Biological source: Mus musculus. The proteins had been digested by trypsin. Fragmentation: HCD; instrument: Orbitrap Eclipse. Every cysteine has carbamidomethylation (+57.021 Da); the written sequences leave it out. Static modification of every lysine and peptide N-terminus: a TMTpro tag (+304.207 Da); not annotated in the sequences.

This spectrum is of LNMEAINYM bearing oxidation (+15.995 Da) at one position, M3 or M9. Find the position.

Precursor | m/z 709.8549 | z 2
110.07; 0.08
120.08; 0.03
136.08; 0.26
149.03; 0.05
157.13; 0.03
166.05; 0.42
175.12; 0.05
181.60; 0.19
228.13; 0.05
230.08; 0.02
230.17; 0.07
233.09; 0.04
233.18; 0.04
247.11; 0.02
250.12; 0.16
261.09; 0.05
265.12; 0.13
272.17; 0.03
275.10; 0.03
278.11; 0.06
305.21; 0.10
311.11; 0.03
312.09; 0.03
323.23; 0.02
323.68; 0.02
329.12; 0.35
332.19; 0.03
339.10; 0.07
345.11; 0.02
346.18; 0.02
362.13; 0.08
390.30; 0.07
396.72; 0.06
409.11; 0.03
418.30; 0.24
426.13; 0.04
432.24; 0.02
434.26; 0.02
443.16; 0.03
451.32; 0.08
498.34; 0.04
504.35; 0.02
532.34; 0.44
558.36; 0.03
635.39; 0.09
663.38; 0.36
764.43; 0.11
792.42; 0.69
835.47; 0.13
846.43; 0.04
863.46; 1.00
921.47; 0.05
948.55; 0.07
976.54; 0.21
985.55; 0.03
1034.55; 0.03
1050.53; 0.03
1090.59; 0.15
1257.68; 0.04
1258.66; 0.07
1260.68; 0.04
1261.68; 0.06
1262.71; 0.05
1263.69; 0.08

M9, not M3, is consistent with y1 at 166.05, b4 at 792.42 and b5 at 863.46. So it is M9: LNMEAINYM[Oxidation].

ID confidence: very high, 99%
Fragment annotation:
- 136.08: immonium Y
- 166.05: y1
- 228.13: internal-IN
- 250.12: internal-NY-CO
- 261.09: internal-ME
- 265.12: y2-CH4SO
- 278.11: internal-NY
- 305.21: tag ion
- 311.11: y2-H2O
- 329.12: y2
- 390.30: a1
- 418.30: b1
- 426.13: y3-NH3
- 443.16: y3
- 504.35: a2
- 532.34: b2
- 635.39: a3
- 663.38: b3
- 764.43: a4
- 792.42: b4
- 835.47: a5
- 846.43: b5-NH3
- 863.46: b5
- 948.55: a6
- 976.54: b6
- 1090.59: b7